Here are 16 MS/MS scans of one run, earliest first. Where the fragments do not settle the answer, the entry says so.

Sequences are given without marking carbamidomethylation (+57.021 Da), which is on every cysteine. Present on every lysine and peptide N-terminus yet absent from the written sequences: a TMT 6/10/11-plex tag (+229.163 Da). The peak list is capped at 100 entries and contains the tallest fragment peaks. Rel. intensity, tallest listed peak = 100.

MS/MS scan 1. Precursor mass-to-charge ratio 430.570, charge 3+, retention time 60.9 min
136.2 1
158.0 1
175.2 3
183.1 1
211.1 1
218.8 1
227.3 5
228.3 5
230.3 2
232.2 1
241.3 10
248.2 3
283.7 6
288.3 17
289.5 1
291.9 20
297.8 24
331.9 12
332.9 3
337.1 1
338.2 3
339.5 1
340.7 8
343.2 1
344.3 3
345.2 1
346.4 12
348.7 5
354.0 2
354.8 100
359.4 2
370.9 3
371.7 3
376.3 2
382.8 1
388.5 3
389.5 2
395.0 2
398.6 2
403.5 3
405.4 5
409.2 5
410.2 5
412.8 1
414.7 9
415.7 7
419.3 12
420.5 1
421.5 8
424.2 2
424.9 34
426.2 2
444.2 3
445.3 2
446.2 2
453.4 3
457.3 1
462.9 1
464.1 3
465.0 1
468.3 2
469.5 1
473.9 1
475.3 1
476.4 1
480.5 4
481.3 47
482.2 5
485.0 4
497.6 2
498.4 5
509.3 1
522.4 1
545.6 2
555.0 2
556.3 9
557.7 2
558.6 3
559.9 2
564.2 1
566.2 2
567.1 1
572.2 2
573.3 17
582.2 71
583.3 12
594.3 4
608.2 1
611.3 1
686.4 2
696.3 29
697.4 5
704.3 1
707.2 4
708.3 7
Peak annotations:
354.8 b4^2+
582.2 y4
481.3 b2
424.9 precursor-18^3+
696.3 y5
297.8 b3^2+
291.9 y4^2+
583.3 y4 isotope
241.3 b2^2+
708.3 b4
348.7 y5^2+
697.4 y5 isotope
482.2 b2 isotope
405.4 y6^2+
594.3 b3
344.3 b1
175.2 y1
338.2 y2
Rank 1: NHLNPFYR, 99%
Modified residues: only the fixed ones
Molecular formula: C57[13C]4H89N16[15N]O14
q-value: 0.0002
From protein: Uncharacterized protein (PAPYR_9567, A0ABQ8U828)
Protein positions: 182-189
Precursor neutral mass: 1288.688 Da

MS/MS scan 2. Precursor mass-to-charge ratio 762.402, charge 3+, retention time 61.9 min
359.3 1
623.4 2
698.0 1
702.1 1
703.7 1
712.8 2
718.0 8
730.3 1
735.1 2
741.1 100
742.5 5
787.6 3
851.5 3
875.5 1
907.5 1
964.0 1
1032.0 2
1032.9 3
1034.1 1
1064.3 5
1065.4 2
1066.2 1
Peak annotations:
718.0 b9^2+
742.5 b5-18
851.5 y5
Rank 1: EICAGSETKPACM(ox)K, 90%
Modified residues: oxidation on M13
Molecular formula: C87[13C]12H168N21[15N]3O30S3
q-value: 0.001
From protein: S1/P1 Nuclease (PAPYR_6817, A0ABQ8UEG6)
Protein positions: 196-209
Precursor neutral mass: 2284.184 Da

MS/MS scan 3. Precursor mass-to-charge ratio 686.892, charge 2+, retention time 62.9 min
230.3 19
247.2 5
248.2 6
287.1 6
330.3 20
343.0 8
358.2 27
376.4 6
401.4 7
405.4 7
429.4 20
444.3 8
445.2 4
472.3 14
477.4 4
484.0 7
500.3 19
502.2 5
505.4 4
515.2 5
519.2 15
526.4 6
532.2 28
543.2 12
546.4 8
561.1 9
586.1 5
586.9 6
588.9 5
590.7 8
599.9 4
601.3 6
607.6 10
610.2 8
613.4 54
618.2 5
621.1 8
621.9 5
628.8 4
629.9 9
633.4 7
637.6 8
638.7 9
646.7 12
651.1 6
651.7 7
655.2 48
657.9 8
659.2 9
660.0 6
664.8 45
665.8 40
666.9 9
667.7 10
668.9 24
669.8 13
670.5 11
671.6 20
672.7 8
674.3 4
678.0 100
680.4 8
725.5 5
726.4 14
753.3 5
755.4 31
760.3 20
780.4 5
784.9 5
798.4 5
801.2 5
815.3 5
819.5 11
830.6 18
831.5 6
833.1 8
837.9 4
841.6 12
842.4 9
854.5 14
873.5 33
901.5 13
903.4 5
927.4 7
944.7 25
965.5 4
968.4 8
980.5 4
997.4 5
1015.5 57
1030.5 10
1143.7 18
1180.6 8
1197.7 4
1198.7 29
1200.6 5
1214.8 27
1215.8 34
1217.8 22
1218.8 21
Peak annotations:
678.0 precursor-18^2+
1015.5 y10
613.4 b4
873.5 y8
755.4 b6
1198.7 b10
358.2 b1
429.4 b2
330.3 a1
760.3 y7
500.3 b3
519.2 y4
472.3 a3
854.5 b7
1180.6 b10-18
401.4 a2
287.1 y2-17
601.3 y5-17
502.2 y4-17
Rank 1: QAALAAVNTER, 99%
Modified residues: only the fixed ones
Molecular formula: C55[13C]4H102N17[15N]O19
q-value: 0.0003
From protein: FAS-associated factor 2 (PAPYR_3303, A0ABQ8UQT1)
Protein positions: 149-159
Precursor neutral mass: 1371.769 Da

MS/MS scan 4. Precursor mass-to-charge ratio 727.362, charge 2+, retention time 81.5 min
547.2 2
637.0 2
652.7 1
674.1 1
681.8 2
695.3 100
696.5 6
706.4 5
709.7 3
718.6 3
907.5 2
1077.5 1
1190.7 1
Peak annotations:
718.6 precursor-18^2+
547.2 y4
907.5 b6
Rank 1: M(ox)GCAIEVLCR, 60%
Precursor neutral mass: 1452.709 Da

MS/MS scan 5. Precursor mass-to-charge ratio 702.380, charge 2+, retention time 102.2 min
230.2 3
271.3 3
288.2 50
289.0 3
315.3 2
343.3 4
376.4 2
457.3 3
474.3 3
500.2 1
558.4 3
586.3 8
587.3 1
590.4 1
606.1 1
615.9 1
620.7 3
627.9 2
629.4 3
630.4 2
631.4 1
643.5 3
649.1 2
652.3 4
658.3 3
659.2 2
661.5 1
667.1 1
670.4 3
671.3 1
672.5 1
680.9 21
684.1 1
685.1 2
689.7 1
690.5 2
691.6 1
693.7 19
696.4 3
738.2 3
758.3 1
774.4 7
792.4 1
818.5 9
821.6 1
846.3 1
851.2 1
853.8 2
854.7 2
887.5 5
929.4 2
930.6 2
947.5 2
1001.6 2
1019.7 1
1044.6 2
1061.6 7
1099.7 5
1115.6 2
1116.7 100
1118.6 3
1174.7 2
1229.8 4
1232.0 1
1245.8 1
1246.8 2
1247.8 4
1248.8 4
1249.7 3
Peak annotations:
1116.7 b8
288.2 y2
693.7 precursor-18^2+
818.5 y7
586.3 b3
1061.6 y9
774.4 b5
1099.7 b8-17
887.5 b6
1229.8 b9
343.3 b1
643.5 b4
474.3 y8^2+
558.4 a3
271.3 y2-17
457.3 b2
1001.6 b7
930.6 y8-17
947.5 y8
587.3 b3 isotope
Rank 1: LNEGMLNDLR, 99%
Modified residues: only the fixed ones
Molecular formula: C56[13C]4H103N16[15N]O19S
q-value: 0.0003
From protein: Methionine aminopeptidase 2 (PAPYR_4890, A0ABQ8UIP8)
Protein positions: 153-162
Precursor neutral mass: 1402.745 Da

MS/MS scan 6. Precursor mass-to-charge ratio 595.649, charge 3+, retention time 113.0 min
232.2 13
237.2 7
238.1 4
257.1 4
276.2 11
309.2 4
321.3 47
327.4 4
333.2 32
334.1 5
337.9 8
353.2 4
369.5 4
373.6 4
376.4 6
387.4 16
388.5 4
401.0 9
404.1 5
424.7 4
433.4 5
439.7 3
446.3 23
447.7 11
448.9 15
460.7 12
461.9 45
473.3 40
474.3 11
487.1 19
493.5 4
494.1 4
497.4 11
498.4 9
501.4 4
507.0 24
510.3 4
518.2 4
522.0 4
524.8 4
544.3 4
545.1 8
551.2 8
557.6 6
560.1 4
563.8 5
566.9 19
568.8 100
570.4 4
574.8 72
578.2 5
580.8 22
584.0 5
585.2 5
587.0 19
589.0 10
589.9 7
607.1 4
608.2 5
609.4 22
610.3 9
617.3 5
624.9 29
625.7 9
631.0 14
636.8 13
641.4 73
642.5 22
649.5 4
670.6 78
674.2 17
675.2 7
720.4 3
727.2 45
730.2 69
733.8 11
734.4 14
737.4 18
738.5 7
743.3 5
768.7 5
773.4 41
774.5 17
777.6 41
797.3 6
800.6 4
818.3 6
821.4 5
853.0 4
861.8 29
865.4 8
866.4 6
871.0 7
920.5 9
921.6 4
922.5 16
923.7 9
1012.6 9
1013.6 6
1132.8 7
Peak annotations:
670.6 b10^2+
727.2 b11^2+
773.4 b6
777.6 b12^2+
333.2 y3
507.0 y8^2+
446.3 y4
609.4 y5
737.4 y6
674.2 b5
774.5 b6 isotope
387.4 b6^2+
232.2 y2
460.7 b7^2+
589.0 b9^2+
1012.6 y8
920.5 b7
610.3 y5 isotope
865.4 y7
738.5 y6 isotope
675.2 b5 isotope
1013.6 y8 isotope
617.3 b4
433.4 y7^2+
518.2 b3
921.6 b7 isotope
524.8 b8^2+
720.4 y6-17
Rank 1: GACVGVFQQYITGR, 90%
Modified residues: only the fixed ones
Molecular formula: C76[13C]4H126N21[15N]O22S
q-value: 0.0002
From protein: Intraflagellar transport protein 56 (PAPYR_3056, A0ABQ8URU3)
Protein positions: 511-524
Precursor neutral mass: 1783.925 Da

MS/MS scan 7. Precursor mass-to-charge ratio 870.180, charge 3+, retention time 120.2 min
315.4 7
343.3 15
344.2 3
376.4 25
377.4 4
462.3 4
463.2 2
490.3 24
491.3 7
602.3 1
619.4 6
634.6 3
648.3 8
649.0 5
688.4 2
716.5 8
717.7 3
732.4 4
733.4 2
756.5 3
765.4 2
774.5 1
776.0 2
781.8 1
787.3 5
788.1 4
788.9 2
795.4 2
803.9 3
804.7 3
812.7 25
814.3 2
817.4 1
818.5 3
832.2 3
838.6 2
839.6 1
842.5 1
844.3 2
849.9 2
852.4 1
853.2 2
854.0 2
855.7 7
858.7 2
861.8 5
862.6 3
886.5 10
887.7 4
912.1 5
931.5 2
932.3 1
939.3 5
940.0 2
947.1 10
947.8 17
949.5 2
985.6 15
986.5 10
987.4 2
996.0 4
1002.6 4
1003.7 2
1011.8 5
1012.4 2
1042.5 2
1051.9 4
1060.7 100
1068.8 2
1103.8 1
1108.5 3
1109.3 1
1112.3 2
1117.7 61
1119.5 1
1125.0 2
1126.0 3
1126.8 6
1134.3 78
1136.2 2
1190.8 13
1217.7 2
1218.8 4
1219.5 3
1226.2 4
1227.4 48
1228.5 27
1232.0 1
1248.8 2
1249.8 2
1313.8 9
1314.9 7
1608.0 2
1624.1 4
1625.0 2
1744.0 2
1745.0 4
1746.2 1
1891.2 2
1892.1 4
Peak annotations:
812.7 y13^2+
376.4 y1
490.3 b2
343.3 b1
985.6 b7
986.5 b7 isotope
947.1 y16^2+
886.5 b6
1313.8 y10
648.3 b10^2+ or y10-18^2+
716.5 b4
1314.9 y10 isotope
315.4 a1
619.4 y3
939.3 b16^2+
1011.8 y17^2+
732.4 y4
462.3 a2
377.4 y1 isotope
1624.1 y13
1625.0 y13 isotope
733.4 y4 isotope
Rank 1: IFPEAVVPGRPLTAAQLQDK, 99%
Modified residues: only the fixed ones
Molecular formula: C114[13C]8H200N28[15N]2O32
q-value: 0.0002
From protein: Uncharacterized protein (PAPYR_4138, A0ABQ8UKK4)
Protein positions: 592-611
Precursor neutral mass: 2607.518 Da

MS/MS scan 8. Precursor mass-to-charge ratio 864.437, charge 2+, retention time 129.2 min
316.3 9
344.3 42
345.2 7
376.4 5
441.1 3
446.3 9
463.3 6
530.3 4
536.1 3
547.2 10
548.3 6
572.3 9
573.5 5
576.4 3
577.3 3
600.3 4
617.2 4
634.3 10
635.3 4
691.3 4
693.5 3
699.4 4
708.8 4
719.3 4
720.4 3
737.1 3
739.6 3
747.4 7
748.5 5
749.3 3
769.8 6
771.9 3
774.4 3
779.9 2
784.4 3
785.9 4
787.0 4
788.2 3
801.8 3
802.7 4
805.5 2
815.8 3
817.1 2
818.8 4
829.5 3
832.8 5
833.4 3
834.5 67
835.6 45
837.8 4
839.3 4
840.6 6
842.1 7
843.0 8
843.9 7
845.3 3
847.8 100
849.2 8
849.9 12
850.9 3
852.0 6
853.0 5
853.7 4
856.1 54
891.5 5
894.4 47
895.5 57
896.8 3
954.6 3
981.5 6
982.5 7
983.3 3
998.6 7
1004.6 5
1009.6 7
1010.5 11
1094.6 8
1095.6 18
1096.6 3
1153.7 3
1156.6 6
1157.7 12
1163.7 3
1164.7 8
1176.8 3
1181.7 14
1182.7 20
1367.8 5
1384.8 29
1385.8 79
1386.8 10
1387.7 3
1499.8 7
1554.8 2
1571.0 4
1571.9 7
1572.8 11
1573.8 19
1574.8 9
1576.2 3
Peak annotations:
834.5 b5
894.4 y8
835.6 b5 isotope
344.3 b1
1384.8 y12
1181.7 b8
634.3 y6
547.2 y5
572.3 b3
316.3 a1
1164.7 b8-17
1094.6 b7
1009.6 y9
747.4 y7
981.5 b6
1156.6 y10
530.3 y5-17
719.3 b4
635.3 y6 isotope
1163.7 b8-18
Rank 1: NPMFDFLSPSSTR, 99%
Modified residues: only the fixed ones
Molecular formula: C74[13C]4H119N18[15N]O23S
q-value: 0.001
From protein: Splicing factor 3A subunit 1 (PAPYR_782, A0ABQ8UUG1)
Protein positions: 161-173
Precursor neutral mass: 1726.859 Da

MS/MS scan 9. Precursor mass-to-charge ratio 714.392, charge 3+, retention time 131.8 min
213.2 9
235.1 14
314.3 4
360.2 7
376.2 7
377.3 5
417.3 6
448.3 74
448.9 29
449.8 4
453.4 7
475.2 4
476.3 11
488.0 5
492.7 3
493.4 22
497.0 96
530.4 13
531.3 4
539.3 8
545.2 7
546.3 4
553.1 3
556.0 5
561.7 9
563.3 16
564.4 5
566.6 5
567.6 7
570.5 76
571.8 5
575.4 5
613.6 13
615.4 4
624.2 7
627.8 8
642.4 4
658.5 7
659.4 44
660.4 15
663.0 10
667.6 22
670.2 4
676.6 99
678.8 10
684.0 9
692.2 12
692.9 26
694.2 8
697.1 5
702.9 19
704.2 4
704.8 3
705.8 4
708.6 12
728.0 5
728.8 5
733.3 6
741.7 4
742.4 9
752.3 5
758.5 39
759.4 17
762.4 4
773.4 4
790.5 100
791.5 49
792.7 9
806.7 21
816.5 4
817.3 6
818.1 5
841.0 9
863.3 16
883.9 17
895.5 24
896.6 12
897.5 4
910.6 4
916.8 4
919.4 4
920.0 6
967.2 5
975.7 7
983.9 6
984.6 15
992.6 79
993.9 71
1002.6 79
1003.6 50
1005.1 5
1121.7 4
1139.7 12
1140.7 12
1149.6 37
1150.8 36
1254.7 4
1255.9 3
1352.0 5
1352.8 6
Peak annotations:
790.5 b5
676.6 y11^2+
497.0 y8^2+
1002.6 b7
992.6 y8
570.5 y9^2+
448.3 a2
1003.6 b7 isotope
791.5 b5 isotope
659.4 y5
758.5 y6
1149.6 b8
692.9 b10^2+
895.5 y7
667.6 y11-18^2+
806.7 b12^2+
759.4 y6 isotope
863.3 b13^2+
563.3 b3
660.4 y5 isotope
530.4 y4
896.6 y7 isotope
708.6 precursor-18^3+
1139.7 y9
476.3 b2
742.4 b11^2+
627.8 y10^2+
417.3 y3
564.4 b3 isotope
575.4 b8^2+
1254.7 y10
531.3 y4 isotope
1255.9 y10 isotope
Rank 1: FVSLNPDFPHVELIER, 99%
Modified residues: only the fixed ones
Molecular formula: C97[13C]4H154N23[15N]O27
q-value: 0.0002
From protein: Serine/threonine-protein kinase Chk2 (PAPYR_4297, A0ABQ8UQF8)
Protein positions: 33-48
Precursor neutral mass: 2140.154 Da

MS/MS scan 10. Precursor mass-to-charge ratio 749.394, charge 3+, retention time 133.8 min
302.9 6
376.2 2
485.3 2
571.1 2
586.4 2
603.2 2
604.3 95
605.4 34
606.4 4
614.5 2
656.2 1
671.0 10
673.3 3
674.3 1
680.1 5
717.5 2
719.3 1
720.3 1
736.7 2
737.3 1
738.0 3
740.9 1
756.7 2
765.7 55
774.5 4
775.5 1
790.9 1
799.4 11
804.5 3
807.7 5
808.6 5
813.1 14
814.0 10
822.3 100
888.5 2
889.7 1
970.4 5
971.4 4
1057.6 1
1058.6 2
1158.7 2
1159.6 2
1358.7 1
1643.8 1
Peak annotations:
822.3 b13^2+
604.3 y3
765.7 b12^2+
813.1 b13-18^2+ or y13-17^2+
671.0 b10-18^2+
302.9 y3^2+
970.4 b6
680.1 b10^2+
774.5 y5
971.4 b6 isotope
614.5 b9-18^2+
1158.7 b8
1159.6 b8 isotope
775.5 y5 isotope
1358.7 b10
Rank 1: MMLDSYSTSLNGIPMK, 99%
Modified residues: only the fixed ones
Molecular formula: C92[13C]8H166N20[15N]2O29S3
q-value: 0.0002
From protein: Integral membrane protein (PAPYR_4667, A0ABQ8ULN5)
Protein positions: 6-21
Precursor neutral mass: 2245.160 Da

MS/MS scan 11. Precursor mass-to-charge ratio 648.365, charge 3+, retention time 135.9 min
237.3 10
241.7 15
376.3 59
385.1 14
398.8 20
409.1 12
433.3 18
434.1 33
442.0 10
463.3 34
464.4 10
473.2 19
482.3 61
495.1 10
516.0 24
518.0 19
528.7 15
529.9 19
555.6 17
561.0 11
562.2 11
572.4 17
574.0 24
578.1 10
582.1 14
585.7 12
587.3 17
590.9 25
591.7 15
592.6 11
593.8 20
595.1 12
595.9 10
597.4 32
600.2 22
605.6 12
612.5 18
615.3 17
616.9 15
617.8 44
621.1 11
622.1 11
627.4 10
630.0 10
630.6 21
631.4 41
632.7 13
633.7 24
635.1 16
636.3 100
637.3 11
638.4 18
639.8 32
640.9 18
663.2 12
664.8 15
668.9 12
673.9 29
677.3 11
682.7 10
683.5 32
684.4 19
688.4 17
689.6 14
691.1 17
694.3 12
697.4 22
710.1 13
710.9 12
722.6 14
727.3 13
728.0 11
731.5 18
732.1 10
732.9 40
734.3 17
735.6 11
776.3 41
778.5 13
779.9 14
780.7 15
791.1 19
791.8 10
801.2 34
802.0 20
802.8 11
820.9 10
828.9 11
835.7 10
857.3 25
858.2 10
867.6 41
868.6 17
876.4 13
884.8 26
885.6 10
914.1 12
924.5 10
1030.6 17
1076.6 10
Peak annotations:
482.3 y4
867.6 b6
683.5 b4
597.4 y5
673.9 b10^2+
516.0 b7^2+
731.5 b11^2+
1030.6 b7
868.6 b6 isotope
385.1 y3
779.9 b12^2+
1076.6 y9
Rank 1: VLLQLAYDNSDPPLR, 99%
Modified residues: only the fixed ones
Molecular formula: C85[13C]4H144N21[15N]O26
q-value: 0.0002
From protein: TmcB/TmcC TPR repeats domain-containing protein (PAPYR_9430, A0ABQ8UCG6)
Protein positions: 846-860
Precursor neutral mass: 1942.073 Da

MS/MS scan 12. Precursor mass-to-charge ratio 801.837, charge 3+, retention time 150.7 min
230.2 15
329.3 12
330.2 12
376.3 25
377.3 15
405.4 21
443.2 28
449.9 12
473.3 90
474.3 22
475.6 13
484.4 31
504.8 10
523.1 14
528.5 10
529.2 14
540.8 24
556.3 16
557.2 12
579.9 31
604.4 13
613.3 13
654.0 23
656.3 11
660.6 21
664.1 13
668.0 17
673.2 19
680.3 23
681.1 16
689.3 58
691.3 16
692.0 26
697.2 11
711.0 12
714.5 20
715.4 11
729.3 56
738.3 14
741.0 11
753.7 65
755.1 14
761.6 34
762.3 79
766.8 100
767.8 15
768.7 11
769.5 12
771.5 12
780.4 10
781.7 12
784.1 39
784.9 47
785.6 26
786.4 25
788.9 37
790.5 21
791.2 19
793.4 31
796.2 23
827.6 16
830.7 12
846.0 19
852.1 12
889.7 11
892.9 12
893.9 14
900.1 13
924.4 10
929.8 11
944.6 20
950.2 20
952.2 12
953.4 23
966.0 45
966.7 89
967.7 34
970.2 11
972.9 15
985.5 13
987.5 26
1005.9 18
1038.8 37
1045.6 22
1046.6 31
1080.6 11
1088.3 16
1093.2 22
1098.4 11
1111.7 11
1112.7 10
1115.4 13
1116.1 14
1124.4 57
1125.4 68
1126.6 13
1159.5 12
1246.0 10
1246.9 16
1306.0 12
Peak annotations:
473.3 y2
753.7 y9^2+
966.0 b14^2+
788.9 y10^2+
579.9 y6^2+
484.4 b8-18^2+
443.2 b2
376.3 y1
1045.6 y5
474.3 y2 isotope
944.6 y4
714.5 b5
556.3 b3
827.6 b6
985.5 b8
613.3 b4
329.3 b1
1306.0 y7
830.7 y3
715.4 b5 isotope
528.5 a3
Rank 1: VNIGTLASLFLTNKPK, 99%
Modified residues: only the fixed ones
Molecular formula: C103[13C]12H194N23[15N]3O28
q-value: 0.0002
From protein: Glycerol dehydrogenase (PAPYR_6299, A0ABQ8UFL2)
Protein positions: 282-297
Precursor neutral mass: 2402.489 Da

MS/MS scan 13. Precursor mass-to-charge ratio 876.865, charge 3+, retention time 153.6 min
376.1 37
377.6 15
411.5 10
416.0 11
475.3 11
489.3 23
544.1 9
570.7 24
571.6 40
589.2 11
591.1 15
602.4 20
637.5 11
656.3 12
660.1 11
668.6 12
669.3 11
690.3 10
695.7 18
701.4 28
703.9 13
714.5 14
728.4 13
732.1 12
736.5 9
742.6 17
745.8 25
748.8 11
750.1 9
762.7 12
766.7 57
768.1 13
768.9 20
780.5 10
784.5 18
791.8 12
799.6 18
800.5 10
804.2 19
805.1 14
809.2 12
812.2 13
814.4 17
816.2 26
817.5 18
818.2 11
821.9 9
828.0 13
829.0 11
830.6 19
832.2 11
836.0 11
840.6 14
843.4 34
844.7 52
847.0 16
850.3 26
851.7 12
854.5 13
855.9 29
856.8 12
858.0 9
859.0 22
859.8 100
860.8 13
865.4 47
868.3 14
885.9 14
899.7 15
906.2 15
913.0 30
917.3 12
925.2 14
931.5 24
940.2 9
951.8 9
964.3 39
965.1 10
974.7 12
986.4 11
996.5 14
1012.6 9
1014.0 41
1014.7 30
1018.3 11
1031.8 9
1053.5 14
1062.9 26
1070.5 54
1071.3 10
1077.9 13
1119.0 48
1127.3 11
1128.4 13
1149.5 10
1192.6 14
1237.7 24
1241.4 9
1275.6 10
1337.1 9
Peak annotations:
1070.5 b16^2+
1014.0 b15^2+
571.6 b7^2+
964.3 b14^2+
376.1 y1
843.4 b12^2+
701.4 y4
1237.7 b8-18
489.3 y2
602.4 y3
830.6 y5
814.4 b4
728.4 b10^2+
1127.3 b17^2+
Rank 1: KIGGVLDNAETEIEVLLK, 99%
Modified residues: only the fixed ones
Molecular formula: C110[13C]12H209N24[15N]3O35
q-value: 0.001
From protein: Ribosomal protein S5 domain 2-type protein (PAPYR_6352, A0ABQ8UFM7)
Protein positions: 57-74
Precursor neutral mass: 2627.573 Da

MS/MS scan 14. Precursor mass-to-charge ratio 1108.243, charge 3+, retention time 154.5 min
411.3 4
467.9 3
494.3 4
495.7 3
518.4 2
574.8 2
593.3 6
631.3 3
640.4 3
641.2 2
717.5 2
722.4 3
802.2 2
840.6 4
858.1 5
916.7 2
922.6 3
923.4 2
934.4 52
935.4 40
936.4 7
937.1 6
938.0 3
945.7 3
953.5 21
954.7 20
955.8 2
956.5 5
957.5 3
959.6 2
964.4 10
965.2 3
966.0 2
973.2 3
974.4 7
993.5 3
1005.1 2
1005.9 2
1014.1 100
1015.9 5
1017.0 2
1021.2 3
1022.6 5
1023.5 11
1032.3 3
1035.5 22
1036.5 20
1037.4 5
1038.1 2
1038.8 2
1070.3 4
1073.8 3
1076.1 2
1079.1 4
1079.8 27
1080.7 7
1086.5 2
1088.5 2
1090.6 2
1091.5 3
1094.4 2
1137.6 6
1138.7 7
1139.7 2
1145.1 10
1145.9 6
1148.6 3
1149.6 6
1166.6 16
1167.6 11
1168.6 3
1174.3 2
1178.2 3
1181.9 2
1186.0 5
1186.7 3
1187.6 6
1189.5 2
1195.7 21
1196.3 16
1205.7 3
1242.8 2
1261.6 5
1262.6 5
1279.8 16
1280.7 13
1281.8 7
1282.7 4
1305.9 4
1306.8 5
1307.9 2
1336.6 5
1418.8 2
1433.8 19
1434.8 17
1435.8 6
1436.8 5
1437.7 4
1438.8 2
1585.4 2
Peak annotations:
934.4 y6
935.4 y6 isotope
1035.5 y7
953.5 b6
1433.8 b11
1434.8 b11 isotope
1279.8 y9
1166.6 y8
1280.7 y9 isotope
1167.6 y8 isotope
1145.1 b19^2+
1137.6 b8
593.3 y3
840.6 b5
1079.1 b18^2+
722.4 y4
Rank 1: YYGLNLPSPAQPALETVIMTPDECGK, 90%
Modified residues: only the fixed ones
Molecular formula: C143[13C]8H238N32[15N]2O45S2
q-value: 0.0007
From protein: K+ channel tetramerization subfamily protein (PAPYR_6310, A0ABQ8UHZ4)
Protein positions: 165-190
Precursor neutral mass: 3321.707 Da

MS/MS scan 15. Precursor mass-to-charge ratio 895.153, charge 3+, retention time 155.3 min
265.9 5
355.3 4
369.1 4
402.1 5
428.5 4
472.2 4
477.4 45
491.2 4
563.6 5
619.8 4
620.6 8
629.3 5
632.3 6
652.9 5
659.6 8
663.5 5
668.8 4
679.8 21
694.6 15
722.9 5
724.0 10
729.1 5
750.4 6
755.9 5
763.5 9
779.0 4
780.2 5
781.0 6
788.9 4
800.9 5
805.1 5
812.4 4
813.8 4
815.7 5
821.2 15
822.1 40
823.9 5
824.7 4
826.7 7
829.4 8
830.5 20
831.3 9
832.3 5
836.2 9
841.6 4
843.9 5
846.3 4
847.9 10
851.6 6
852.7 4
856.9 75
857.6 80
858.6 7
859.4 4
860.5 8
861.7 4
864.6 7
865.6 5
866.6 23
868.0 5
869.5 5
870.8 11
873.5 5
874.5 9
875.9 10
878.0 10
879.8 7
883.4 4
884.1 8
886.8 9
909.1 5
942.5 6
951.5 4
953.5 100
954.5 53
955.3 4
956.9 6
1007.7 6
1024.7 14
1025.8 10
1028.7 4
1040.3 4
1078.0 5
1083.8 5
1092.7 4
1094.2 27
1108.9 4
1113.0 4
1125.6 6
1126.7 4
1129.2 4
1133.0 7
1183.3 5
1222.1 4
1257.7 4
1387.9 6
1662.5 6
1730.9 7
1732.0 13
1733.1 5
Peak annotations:
953.5 y10
856.9 y9
954.5 y10 isotope
477.4 y10^2+
830.5 b14^2+
694.6 b11^2+
1024.7 y11
1025.8 y11 isotope
620.6 y13^2+
1387.9 b11
1007.7 y11-17
563.6 y12^2+
780.2 b13^2+
Rank 1: ATVQSLLNSLMGNTAPPGASAAVQR, 90%
Modified residues: only the fixed ones
Molecular formula: C111[13C]4H196N33[15N]O37S
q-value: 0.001
From protein: Proteasome-associated protein ECM29 (PAPYR_4887, A0ABQ8UJV9)
Protein positions: 1590-1614
Precursor neutral mass: 2682.437 Da

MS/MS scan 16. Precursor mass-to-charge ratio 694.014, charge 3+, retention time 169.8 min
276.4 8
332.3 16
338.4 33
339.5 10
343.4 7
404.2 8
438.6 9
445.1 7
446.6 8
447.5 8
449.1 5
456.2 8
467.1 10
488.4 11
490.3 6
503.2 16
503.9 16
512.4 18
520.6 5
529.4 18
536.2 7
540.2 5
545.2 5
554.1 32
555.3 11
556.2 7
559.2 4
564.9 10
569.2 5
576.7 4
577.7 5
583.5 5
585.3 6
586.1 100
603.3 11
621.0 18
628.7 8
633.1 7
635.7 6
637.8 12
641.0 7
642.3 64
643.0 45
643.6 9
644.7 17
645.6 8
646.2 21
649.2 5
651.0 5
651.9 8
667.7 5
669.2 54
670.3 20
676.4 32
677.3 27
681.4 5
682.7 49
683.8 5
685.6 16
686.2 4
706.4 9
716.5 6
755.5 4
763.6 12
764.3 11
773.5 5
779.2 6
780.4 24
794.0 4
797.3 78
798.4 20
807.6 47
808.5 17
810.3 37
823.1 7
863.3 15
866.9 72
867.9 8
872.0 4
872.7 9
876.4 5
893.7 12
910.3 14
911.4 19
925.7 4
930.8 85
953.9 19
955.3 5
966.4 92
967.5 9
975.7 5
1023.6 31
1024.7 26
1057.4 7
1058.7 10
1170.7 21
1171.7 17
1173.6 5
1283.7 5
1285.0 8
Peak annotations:
586.1 b8^2+
797.3 y6
642.3 b9^2+
669.2 y5
807.6 b12^2+ or b5
338.4 y2
676.4 b4
554.1 y4
1023.6 b7
780.4 y6-17
1170.7 b8
670.3 y5 isotope
798.4 y6 isotope
953.9 b14^2+
512.4 b7^2+
529.4 y8^2+
1171.7 b8 isotope
910.3 y7
637.8 y10^2+
555.3 y4 isotope
764.3 b11^2+
467.1 y3
706.4 b10^2+
456.2 y7^2+
1057.4 y8
536.2 y4-18
1283.7 b9
872.0 b13^2+
Rank 1: VFSLMSEFLQDSEYR, 99%
Modified residues: only the fixed ones
Molecular formula: C91[13C]4H143N20[15N]O29S
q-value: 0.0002
From protein: Mitochondrial-processing peptidase subunit beta (PAPYR_1721, A0ABQ8UW87)
Protein positions: 90-104
Precursor neutral mass: 2079.020 Da

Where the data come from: Sample from Paratrimastix pyriformis. Sample details: material: cells; tmt channels: differential centrifugation subcellular fractions (LOPIT). Cleaved with trypsin. Fragmentation: CID; instrument: Orbitrap Fusion. Fragment tolerance: 0.5 m/z.